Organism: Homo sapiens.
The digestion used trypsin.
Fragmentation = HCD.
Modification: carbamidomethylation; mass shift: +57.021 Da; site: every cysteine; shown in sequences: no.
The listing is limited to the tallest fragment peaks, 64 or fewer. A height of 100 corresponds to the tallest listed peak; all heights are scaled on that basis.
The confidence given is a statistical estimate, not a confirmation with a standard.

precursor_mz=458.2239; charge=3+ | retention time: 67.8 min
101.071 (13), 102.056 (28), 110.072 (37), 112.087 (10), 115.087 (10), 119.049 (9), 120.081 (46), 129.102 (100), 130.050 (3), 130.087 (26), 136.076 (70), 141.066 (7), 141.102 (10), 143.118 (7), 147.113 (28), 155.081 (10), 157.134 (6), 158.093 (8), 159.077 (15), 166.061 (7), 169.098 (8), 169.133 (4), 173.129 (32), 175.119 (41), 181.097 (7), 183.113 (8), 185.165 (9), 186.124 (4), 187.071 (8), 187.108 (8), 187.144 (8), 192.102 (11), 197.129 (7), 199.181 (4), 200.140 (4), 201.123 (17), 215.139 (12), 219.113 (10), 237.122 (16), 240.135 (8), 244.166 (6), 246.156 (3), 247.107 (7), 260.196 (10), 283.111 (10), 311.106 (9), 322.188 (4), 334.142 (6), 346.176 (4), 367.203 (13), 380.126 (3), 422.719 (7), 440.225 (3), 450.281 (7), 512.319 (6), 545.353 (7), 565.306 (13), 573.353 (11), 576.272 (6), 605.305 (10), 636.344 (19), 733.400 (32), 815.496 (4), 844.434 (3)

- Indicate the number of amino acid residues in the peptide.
  11 residues.

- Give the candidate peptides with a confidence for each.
  M(+15.99)YSIEPADRFK [0.99]

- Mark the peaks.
  102.056 [imm. E] | 112.087 [imm. R-NH3] | 120.081 [imm. F] | 129.102 [y1-H2O] | 130.087 [y1-NH3] | 136.076 [imm. Y] | 147.113 [y1] | 247.107 [b2-CH4SO] | 283.111 [a2] | 311.106 [b2] | 334.142 [b3-CH4SO] | 367.203 [y6 2+] | 380.126 [b3-H2O] | 422.719 [y7-H2O 2+] | 440.225 [int. PADR] | 450.281 [y3] | 565.306 [y4] | 636.344 [y5] | 733.400 [y6] | 844.434 [y7-H2O]

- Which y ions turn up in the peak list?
  y1, y3, y4, y5 and y6.

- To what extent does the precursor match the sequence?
  Calculated m/z: 458.2237; error: +0.4 ppm.